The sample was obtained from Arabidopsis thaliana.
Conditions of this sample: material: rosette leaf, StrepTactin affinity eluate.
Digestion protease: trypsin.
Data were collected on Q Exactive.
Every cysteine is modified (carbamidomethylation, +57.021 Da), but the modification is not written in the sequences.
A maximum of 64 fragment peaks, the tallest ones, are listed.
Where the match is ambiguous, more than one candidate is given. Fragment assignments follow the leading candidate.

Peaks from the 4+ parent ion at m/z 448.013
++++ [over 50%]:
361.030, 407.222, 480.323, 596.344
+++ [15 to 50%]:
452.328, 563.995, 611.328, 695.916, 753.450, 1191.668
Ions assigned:
y3	407.222
y15^3	563.995
y10^2	596.344
y5	611.328
y12^2	695.916
y10	1191.668
Assignment: VADLAKPLKELGFPYK, fairly confident
Modifications: none
Elemental formula: C86H137N19O22
Explained intensity: 54%
Bond coverage: 5 of 15
Precursor neutral mass: 1788.023 Da
Order not shown by the fragments: A2-L4, A5-K6, P7-L11, G12-F13, P14-K16